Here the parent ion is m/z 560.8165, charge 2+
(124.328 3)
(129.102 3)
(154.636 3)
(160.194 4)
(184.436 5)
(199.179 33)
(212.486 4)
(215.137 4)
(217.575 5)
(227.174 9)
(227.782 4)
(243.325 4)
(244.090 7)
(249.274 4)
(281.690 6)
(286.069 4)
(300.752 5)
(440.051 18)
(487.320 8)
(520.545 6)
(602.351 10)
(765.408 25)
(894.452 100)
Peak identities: 487.320 (y4+); 602.351 (y5+ +D); 765.408 (y6+ +Y); 894.452 (y7+ +E); 227.174 (b2+ +LL); 129.102 (y1-H2O+); 199.179 (a2+); 244.090 (internal DQ)
Peptide matches: {"LLEYDQLVK": "99%"}
PTMs: none
Formula: C52H85N11O16
Calculated mass: 1119.6176 Da
Precursor mass error: +0.8 ppm
Cleavages seen: 4 of 8
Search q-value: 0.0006
Measured neutral mass: 1119.618 Da
Order not shown by the fragments: Q6-K9

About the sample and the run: Taxon: Arabidopsis thaliana. The digest was prepared with trypsin. Instrument of acquisition: Q Exactive. Charge deconvolution was applied to those fragments whose charge was readable.